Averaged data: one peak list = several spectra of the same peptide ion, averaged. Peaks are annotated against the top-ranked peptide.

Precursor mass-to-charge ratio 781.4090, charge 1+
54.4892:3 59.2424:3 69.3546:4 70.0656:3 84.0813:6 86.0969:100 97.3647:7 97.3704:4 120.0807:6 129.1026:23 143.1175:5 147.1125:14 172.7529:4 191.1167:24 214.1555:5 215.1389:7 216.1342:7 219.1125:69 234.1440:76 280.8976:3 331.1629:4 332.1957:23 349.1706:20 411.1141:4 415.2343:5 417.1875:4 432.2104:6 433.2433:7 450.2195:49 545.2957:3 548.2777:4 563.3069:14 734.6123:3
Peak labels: {"147.1125": "y1 +K", "234.1440": "y2 +S", "349.1706": "y3 +D", "450.2195": "y4 +T", "563.3069": "y5 +I", "219.1125": "b2 +AF", "332.1957": "b3 +I", "433.2433": "b4 +T", "129.1026": "y1-H2O", "216.1342": "y2-H2O", "331.1629": "y3-H2O", "432.2104": "y4-H2O", "545.2957": "y5-H2O", "415.2343": "b4-H2O", "191.1167": "a2", "215.1389": "internal IT", "84.0813": "imm. K-NH3", "86.0969": "imm. L/I", "120.0807": "imm. F"}
Likeliest peptide: AFITDSK
Assignment confidence: secure
Modified residues: none
Elemental formula: C35H56N8O12
Intensity explained: 90%
Species: Escherichia coli

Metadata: The material is from Escherichia coli. Ions fragmented via HCD.